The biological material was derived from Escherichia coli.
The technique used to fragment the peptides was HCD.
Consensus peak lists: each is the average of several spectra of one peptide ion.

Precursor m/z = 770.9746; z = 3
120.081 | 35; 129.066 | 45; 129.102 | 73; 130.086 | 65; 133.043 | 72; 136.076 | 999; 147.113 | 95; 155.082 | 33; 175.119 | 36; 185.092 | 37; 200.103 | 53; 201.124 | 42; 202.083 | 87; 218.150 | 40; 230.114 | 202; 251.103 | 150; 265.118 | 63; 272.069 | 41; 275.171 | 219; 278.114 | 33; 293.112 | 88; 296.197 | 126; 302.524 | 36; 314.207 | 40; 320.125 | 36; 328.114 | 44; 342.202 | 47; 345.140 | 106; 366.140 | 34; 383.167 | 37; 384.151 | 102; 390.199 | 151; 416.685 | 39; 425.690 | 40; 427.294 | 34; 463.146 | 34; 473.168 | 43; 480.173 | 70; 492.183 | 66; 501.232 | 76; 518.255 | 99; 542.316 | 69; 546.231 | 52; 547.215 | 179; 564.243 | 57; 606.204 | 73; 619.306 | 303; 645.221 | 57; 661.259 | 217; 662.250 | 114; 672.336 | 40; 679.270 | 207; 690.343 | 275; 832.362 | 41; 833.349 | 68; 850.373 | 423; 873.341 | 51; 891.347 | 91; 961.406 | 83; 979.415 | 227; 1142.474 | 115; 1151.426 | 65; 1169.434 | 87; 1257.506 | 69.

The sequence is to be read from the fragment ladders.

Since the precursor at m/z 770.9746 has charge 3+, its neutral mass is 2309.902 Da.

y-ion ladder, read starting at the C-terminus, from H2O plus a proton (19.018):
y1 147.113: +128.095 = K
y2 218.150: +71.037 = A
y3 275.171: +57.021 = G
y4 390.199: +115.028 = D
y5 518.255: +128.056 = Q
y6 619.306: +101.051 = T
y7 690.343: +71.037 = A
y ion 850.373: +160.030 = a gap, perhaps C + G
y ion 979.415: +129.042 = E
y ion 1142.474: +163.059 = Y
y ion 1257.506: +115.032 = D
Beyond the last y ion, up to the whole peptide (MH+): 1053.40 = residues not identified by this step

Stepping through the b ions from the N-terminus, beginning from a proton (1.007):
b2 200.103: +199.096 = a gap, perhaps A + Q
b ion 564.243: +364.140 = residues not identified by this step
b ion 679.270: +115.027 = D
b ion 891.347: +212.077 = a gap, perhaps D + P
b ion 1169.434: +278.087 = a gap, perhaps D + Y, or M + M(+15.99)

Across the two ladders, b 891.347 to the complement of y 1257.506: 163.06 = Y

Sequence with mass gaps: {199.096}{364.140}D{212.077}YDYE{160.030}ATQDGAK.

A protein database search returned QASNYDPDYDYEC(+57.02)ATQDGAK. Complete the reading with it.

199.096 = QA (calculated 199.096)
364.140 = SNY (calculated 364.138)
212.077 = PD (calculated 212.080)
160.030 = C(+57.02) (calculated 160.031)
Its calculated mass is 2309.902 Da, and the precursor gives 2309.902.

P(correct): 99%
Interpreted peaks: 129.066 -> internal GA | 129.102 -> y1-H2O | 130.086 -> y1-NH3 | 133.043 -> imm(C(cam)) | 136.076 -> imm(Y) | 147.113 -> y1 | 200.103 -> b2 | 201.124 -> y2-NH3 | 202.083 -> internal SN | 218.150 -> y2 | 230.114 -> internal TQ | 265.118 -> internal YE-CO | 275.171 -> y3 | 278.114 -> internal NY | 293.112 -> internal YE | 328.114 -> internal DPD | 345.140 -> internal TQD | 383.167 -> b4-H2O | 384.151 -> b4-NH3 | 390.199 -> y4 | 416.685 -> y8-H2O(2+) | 425.690 -> y8(2+) | 480.173 -> internal SNYD | 501.232 -> y5-NH3 | 518.255 -> y5 | 546.231 -> b5-H2O | 547.215 -> b5-NH3 | 564.243 -> b5 | 619.306 -> y6 | 661.259 -> b6-H2O | 672.336 -> y7-H2O | 679.270 -> b6 | 690.343 -> y7 | 832.362 -> y8-H2O | 833.349 -> y8-NH3 | 850.373 -> y8 | 873.341 -> b8-H2O | 891.347 -> b8 | 961.406 -> y9-H2O | 979.415 -> y9 | 1142.474 -> y10 | 1151.426 -> b10-H2O | 1169.434 -> b10 | 1257.506 -> y11